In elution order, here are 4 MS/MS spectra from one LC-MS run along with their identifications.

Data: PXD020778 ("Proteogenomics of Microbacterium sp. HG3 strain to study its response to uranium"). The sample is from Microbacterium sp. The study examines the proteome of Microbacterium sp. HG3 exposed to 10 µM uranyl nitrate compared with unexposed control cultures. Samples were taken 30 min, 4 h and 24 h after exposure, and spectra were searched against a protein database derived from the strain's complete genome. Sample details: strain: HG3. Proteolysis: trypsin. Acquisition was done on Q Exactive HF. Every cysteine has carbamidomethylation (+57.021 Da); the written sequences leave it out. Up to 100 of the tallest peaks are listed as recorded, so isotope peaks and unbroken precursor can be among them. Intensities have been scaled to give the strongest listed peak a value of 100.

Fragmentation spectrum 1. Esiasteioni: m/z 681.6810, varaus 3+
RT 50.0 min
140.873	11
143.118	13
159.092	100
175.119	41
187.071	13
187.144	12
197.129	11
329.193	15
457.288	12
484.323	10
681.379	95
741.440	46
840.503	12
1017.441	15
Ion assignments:
| m/z | ion |
|---|---|
| 159.092 | immonium W |
| 741.440 | y7 |
| 175.119 | y1 |
| 1017.441 | b10 |
| 329.193 | y3 |
| 840.503 | y8 |
| 457.288 | y4 |
Peptide call: MGSGKGSPEWWVANVKPGR
Confidence: fairly confident, 90%
Molecular formula: C91H139N27O25S
Measured neutral mass: 2042.021 Da
Order not shown by the fragments: M1-W10, A13-V15, P17-G18

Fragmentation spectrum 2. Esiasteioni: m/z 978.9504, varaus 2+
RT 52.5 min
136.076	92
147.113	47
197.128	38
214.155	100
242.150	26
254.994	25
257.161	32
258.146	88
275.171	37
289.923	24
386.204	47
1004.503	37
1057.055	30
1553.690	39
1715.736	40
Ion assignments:
| m/z | ion |
|---|---|
| 214.155 | a2 |
| 136.076 | immonium Y |
| 258.146 | y2-NH3 |
| 147.113 | y1 |
| 386.204 | y3-H2O |
| 1553.690 | b13 |
| 1004.503 | y8 |
| 275.171 | y2 |
| 257.161 | y2-H2O |
| 242.150 | b2 |
Peptide call: QLGYDNFDRDLTDEQK
Confidence: fairly confident, 90%
Molecular formula: C83H125N23O32
Measured neutral mass: 1955.886 Da
Order not shown by the fragments: Q1-L2, G3-D8, R9-D13

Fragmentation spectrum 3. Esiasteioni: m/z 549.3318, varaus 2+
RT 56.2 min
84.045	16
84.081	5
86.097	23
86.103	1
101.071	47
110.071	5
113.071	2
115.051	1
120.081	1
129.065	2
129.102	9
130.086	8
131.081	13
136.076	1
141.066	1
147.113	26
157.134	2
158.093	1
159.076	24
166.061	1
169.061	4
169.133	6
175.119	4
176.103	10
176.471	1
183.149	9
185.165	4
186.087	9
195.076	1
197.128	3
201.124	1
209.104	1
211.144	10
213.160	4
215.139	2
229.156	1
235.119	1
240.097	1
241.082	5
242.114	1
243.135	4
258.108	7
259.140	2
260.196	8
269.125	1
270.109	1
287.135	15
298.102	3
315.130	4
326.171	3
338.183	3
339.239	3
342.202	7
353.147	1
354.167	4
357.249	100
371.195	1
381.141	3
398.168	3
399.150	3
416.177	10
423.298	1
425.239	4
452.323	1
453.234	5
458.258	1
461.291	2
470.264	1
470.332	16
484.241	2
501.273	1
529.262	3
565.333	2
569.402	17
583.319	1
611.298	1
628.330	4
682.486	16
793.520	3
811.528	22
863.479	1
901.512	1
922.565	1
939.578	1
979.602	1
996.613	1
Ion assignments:
| m/z | ion |
|---|---|
| 357.249 | y3 |
| 101.071 | immonium Q |
| 147.113 | y1 |
| 159.076 | b2 |
| 86.097 | immonium L/I |
| 811.528 | y7 |
| 569.402 | y5 |
| 682.486 | y6 |
| 84.045 | immonium E-H2O |
| 470.332 | y4 |
| 287.135 | b3 |
| 131.081 | a2 |
| 211.144 | int. IP |
| 416.177 | b4 |
| 129.102 | y1-H2O |
| 186.087 | int. GQ |
| 183.149 | int. IP-CO |
| 260.196 | y2 |
| 130.086 | y1-NH3 |
| 258.108 | int. QE |
| 342.202 | int. EIV |
| 84.081 | immonium K-NH3 |
| 315.130 | int. GQE |
| 213.160 | int. IV |
| 243.135 | int. EI |
| 185.165 | int. IV-CO |
| 628.330 | b6 |
| 398.168 | b4-H2O |
| 339.239 | y3-H2O |
| 793.520 | y7-H2O |
| 529.262 | b5 |
| 399.150 | b4-NH3 |
| 215.139 | int. EI-CO |
| 259.140 | a3 |
| 461.291 | y8-H2O 2+ |
| 470.264 | int. QEIV |
| 922.565 | y8-NH3 |
| 141.066 | b2-H2O |
| 158.093 | int. GQ-CO |
| 996.613 | y9 |
| 270.109 | b3-NH3 |
| 371.195 | int. QEI |
| 240.097 | int. QE-H2O |
| 269.125 | b3-H2O |
| 939.578 | y8 |
| 452.323 | y4-H2O |
| 611.298 | b6-NH3 |
| 423.298 | int. IVIP |
Peptide call: TGQEIVIPLK
Confidence: confident, 99%
Molecular formula: C50H88N12O15
Measured neutral mass: 1096.649 Da
Order not shown by the fragments: none

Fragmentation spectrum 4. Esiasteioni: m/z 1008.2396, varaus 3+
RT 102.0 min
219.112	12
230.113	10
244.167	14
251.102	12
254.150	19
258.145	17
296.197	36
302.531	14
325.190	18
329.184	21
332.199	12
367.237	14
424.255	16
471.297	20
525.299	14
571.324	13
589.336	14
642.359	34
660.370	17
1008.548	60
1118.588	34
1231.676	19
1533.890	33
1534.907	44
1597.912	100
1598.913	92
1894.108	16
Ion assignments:
| m/z | ion |
|---|---|
| 1597.912 | y16 |
| 1598.913 | y16 13C |
| 296.197 | int. PVV |
| 642.359 | b7-H2O |
| 1118.588 | y11 |
| 329.184 | b4 |
| 471.297 | y5 |
| 254.150 | int. PVG |
| 1231.676 | y12 |
| 325.190 | int. GAPV |
| 660.370 | b7 |
| 258.145 | b3 |
| 589.336 | b6 |
| 367.237 | int. APVV |
| 571.324 | b6-H2O |
| 219.112 | int. AF |
| 332.199 | int. AFL |
| 230.113 | int. QT |
Peptide call: TGVAFLALQTGAPVVPVGLIGTDKVM[Oxidation]PVGAK
Confidence: fairly confident, 90%
Molecular formula: C138H232N34O39S
Measured neutral mass: 3021.697 Da
Order not shown by the fragments: T1-V3, F5-L6, L8-V15, P16-L19, G21-M26, P27-K31